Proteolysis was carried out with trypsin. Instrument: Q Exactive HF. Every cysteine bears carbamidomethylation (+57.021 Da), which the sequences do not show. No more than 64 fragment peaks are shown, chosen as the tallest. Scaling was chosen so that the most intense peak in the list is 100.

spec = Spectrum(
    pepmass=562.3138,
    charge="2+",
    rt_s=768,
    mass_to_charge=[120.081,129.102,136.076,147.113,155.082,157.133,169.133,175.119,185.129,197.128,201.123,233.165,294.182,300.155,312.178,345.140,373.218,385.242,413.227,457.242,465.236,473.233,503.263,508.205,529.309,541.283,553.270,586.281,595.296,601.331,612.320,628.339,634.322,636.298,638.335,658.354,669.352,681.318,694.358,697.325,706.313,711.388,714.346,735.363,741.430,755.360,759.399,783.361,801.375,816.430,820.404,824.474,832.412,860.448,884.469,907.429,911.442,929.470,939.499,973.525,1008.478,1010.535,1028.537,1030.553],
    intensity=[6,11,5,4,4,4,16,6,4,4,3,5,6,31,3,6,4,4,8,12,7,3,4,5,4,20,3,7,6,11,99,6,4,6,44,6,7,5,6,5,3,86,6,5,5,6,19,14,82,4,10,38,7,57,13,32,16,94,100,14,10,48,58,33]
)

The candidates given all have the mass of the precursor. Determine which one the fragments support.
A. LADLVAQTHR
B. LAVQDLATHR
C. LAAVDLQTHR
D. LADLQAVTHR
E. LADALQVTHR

Choice A (LADLVAQTHR).

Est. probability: 99%
Marked peaks: [(157.13, "a2"), (175.12, "y1"), (185.13, "b2"), (300.16, "b3"), (312.18, "y2"), (413.23, "y3"), (541.28, "y4"), (595.30, "y5-NH3"), (612.32, "y5"), (694.36, "y6-NH3"), (711.39, "y6"), (824.47, "y7"), (939.50, "y8"), (1010.54, "y9")]